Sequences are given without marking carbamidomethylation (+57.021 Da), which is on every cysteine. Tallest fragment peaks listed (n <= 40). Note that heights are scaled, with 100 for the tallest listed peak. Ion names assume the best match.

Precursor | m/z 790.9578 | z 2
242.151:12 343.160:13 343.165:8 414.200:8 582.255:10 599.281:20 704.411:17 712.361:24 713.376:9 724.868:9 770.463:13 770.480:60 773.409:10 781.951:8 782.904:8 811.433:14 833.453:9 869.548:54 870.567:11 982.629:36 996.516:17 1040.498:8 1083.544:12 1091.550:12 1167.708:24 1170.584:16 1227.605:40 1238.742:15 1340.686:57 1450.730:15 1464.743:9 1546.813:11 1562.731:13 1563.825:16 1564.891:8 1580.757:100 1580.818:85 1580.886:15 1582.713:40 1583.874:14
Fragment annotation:
343.160 b3
414.200 b4
582.255 b6-NH3
599.281 b6
712.361 b7
770.480 y8
781.951 p-H2O^2
811.433 b8
869.548 y9
982.629 y10
1167.708 y12
1238.742 y13
Top candidate: NVEAGQIVPVAVVGTK, 0.90
PTMs: none; Precursor error: +4.9 ppm; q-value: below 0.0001; Residues the ladder does not order: N1-E3, G5-Q6, P9-K16

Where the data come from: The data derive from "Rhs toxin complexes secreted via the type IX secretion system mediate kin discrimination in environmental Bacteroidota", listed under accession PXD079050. The sample derives from Chryseobacterium nematophagum. Recorded for this sample: material: culture supernatant (secreted proteins); time: overnight culture; extract: TCA precipitation. The digest was prepared with trypsin. Instrument for these spectra: timsTOF HT.